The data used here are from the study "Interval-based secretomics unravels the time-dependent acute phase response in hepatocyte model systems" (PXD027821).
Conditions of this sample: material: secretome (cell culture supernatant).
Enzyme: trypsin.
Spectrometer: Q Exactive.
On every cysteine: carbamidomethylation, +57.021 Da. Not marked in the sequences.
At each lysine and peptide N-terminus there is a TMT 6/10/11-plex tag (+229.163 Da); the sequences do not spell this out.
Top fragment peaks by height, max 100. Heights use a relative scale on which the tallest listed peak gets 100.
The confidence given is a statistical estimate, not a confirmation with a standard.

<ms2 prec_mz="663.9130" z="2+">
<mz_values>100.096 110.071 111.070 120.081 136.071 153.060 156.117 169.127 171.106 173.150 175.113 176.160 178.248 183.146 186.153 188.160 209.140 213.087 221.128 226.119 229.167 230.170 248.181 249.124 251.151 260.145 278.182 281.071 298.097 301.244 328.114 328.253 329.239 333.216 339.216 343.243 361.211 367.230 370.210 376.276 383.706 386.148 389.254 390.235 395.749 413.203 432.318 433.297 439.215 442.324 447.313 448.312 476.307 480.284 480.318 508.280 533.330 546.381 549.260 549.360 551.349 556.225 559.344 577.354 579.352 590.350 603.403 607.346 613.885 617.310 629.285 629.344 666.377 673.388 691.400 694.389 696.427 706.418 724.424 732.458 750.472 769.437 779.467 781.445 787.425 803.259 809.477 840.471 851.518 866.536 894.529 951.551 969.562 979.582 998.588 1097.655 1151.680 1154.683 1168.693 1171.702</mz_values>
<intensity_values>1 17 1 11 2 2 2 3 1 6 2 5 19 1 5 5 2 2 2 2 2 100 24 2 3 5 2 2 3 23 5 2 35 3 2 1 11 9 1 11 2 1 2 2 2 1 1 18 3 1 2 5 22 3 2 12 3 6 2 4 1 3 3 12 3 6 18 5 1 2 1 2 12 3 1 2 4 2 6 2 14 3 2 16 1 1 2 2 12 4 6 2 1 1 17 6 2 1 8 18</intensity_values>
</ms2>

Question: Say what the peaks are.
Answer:
| m/z | ion |
|---|---|
| 120.08 | imm. F |
| 230.17 | cleaved tag |
| 301.24 | a1 |
| 329.24 | b1 |
| 367.23 | y5-NH3^2+ |
| 376.28 | y1 |
| 433.30 | y2 |
| 448.31 | a2 |
| 476.31 | b2 |
| 546.38 | y3 |
| 549.36 | a3 |
| 559.34 | b3-H2O |
| 577.35 | b3 |
| 603.40 | y4 |
| 696.43 | a4 |
| 706.42 | b4-H2O |
| 724.42 | b4 |
| 750.47 | y5 |
| 781.45 | b5 |
| 851.52 | y6 |
| 866.54 | a6 |
| 894.53 | b6 |
| 951.55 | b7 |
| 998.59 | y7 |

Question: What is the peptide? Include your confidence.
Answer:
- VFTFGLGK (prob. 99%)

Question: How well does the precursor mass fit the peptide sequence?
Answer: The error is +0.1 ppm relative to the theoretical m/z of 663.9129.

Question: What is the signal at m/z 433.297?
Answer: m/z 433.297 is labelled y2, which refers to the last 2 residues (GK), charge 1+.

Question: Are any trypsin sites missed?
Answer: No missed cleavages.